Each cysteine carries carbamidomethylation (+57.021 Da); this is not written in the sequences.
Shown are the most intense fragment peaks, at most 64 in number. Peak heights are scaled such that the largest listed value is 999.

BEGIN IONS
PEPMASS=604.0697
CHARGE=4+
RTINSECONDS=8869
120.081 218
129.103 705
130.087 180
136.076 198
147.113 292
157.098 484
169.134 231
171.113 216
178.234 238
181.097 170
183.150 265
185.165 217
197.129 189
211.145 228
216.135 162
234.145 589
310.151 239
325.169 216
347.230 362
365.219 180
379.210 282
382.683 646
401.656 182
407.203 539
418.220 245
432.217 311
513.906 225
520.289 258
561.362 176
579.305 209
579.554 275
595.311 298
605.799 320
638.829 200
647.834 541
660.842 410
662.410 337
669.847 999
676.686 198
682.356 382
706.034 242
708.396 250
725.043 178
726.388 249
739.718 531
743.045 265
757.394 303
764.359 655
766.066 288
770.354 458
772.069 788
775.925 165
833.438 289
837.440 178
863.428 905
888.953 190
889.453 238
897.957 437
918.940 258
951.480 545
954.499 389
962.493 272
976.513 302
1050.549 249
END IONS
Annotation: 669.847: y12++, 863.428: b8+, 772.069: y21+++, 129.103: y1-H2O+, 234.145: y2+, 407.203: internal PTAH, 739.718: y20+++, 897.957: y16++, 660.842: y12-H2O++, 954.499: y17++, 682.356: y18+++, 347.230: y3+, 662.410: y6+, 432.217: b8++, 147.113: y1+, 833.438: y15++, 579.554: y21++++ isotope, 962.493: b9+, 183.150: internal LP-CO, 520.289: internal PTAHL, 726.388: y13++, 706.034: y19+++, 310.151: internal TAH, 889.453: y16-NH3++, 169.134: a2+, 211.145: internal LP, 579.305: y21++++, 888.953: y16-H2O++, 197.129: b2+, 130.087: y1-NH3+, 561.362: y5+, 775.925: y14++, 216.135: y2-H2O+
Top hit: VPTAHLEDVLPLAEDITTILSK plus a calcium ion in place of two protons (+37.947 Da), site not determined
Confidence: probable, 90%
From protein: Vitamin D-binding protein (GC, Q3MHN5); Organism: Bos taurus; Measured neutral mass: 2412.250 Da

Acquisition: Species of origin: Homo sapiens. Recorded for this sample: material: nucleus pulposus; clinical group: adolescent idiopathic scoliosis (young, non-degenerated); treatment: ex vivo explant culture with heavy arginine and lysine in hypoxia (1% oxygen); time: 7 days; medium: arginine- and lysine-free alpha-MEM with 10% dialysed FBS, Arg6 and Lys4. The peptides result from digestion with trypsin. Peptides were fragmented with HCD and the spectra were recorded on Orbitrap Fusion Lumos.